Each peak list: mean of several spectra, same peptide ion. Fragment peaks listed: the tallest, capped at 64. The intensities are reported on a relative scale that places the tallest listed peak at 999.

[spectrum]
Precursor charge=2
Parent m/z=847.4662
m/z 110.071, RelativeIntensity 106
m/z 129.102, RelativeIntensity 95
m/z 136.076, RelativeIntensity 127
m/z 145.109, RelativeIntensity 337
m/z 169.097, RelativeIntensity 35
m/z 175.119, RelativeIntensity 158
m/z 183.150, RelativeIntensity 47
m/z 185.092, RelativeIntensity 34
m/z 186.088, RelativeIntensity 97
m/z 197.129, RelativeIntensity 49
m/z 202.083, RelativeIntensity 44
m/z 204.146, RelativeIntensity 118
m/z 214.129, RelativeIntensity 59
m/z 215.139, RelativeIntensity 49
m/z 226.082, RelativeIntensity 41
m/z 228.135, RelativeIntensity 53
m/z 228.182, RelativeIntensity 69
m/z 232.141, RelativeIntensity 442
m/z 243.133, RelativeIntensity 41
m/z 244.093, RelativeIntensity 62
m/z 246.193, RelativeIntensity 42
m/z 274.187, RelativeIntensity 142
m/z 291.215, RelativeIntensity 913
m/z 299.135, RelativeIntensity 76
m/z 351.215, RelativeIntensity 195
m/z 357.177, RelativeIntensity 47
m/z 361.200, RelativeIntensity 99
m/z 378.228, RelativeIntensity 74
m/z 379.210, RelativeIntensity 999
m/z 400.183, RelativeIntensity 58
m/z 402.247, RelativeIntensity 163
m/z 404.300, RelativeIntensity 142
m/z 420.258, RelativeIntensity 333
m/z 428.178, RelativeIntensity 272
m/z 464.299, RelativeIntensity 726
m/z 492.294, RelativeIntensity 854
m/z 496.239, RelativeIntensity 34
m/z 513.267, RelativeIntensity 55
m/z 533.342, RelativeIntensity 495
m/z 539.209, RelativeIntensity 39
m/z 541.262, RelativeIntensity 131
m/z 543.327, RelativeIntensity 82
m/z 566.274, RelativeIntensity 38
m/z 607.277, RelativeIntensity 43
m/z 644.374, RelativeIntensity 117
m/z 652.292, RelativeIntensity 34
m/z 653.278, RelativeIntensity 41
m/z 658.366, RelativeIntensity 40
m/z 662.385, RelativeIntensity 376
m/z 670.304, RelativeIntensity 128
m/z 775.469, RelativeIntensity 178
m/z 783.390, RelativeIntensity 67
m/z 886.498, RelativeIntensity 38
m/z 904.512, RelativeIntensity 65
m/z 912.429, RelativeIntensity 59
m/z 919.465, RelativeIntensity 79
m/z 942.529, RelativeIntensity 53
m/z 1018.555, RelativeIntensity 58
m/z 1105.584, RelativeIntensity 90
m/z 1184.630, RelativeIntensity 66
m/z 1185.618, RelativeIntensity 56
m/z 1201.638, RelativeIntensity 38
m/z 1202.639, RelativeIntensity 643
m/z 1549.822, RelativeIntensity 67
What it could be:
  (+144.10)-SFLPSNEIELEK(+144.10)	secure
Molecular formula: C71[13C]6H124N16[15N]2O24; Order not fixed by the main ion series: none
Peak assignments:
m/z 291.22: y1
m/z 420.26: y2
m/z 533.34: y3
m/z 662.39: y4
m/z 775.47: y5
m/z 904.51: y6
m/z 1018.56: y7
m/z 1105.58: y8
m/z 1202.64: y9
m/z 658.37: y10^2
m/z 232.14: b1
m/z 379.21: b2
m/z 492.29: b3
m/z 919.47: b7
m/z 274.19: y1-17
m/z 402.25: y2-18
m/z 644.37: y4-18
m/z 886.50: y6-18
m/z 1184.63: y9-18
m/z 1185.62: y9-17
m/z 361.20: b2-18
m/z 204.15: a1
m/z 351.22: a2
m/z 464.30: a3
m/z 185.09: int(PS)
m/z 202.08: int(SN)
m/z 215.14: int(EI-28)
m/z 226.08: int(NE-18)
m/z 243.13: int(EI)
m/z 244.09: int(NE)
m/z 299.14: int(PSN)
m/z 357.18: int(NEI)
m/z 428.18: int(PSNE)
m/z 541.26: int(PSNEI)
m/z 670.30: int(PSNEIE)
m/z 145.11: whole tag

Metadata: Organism(s): Plasmodium falciparum. The fragmentation method was HCD.